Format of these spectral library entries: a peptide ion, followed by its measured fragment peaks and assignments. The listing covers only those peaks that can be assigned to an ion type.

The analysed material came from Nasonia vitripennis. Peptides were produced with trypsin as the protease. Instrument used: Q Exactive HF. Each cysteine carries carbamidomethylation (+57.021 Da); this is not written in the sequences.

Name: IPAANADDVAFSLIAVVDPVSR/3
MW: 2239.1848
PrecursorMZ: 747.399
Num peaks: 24
171.111 4 internal VA
173.129 3 internal SL-CO
175.118 11 y1
185.128 5 internal IA
197.128 3 internal PV
199.180 5 internal LI-CO
201.123 10 internal SL
227.175 3 internal LI
286.138 3 internal DVA
441.248 3 y4-NH3
458.271 100 y4
573.298 27 y5
672.366 45 y6
768.349 12 b8
771.435 62 y7
842.471 86 y8
867.414 33 b9
921.430 3 b10-NH3
938.455 44 b10
955.556 32 y9
1085.513 8 b11
1154.539 47 b12-H2O
1172.551 12 b12
1285.628 10 b13
Probability: 98%

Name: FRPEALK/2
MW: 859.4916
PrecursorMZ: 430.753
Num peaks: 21
70.066 6 immonium P
84.045 7 immonium E-H2O
84.081 53 immonium K-NH3
86.097 78 immonium L/I
102.055 4 immonium E
120.081 15 immonium F
129.102 100 y1-H2O
129.113 3 immonium R
130.086 52 y1-NH3
147.113 87 y1
260.197 16 y2
287.150 12 b2-NH3
301.159 9 b5++
304.176 10 b2
331.233 3 y3
422.241 4 prec-NH3++
530.275 14 b4
557.326 7 y5
573.313 7 a5
601.307 36 b5
714.387 24 b6
Probability: 95%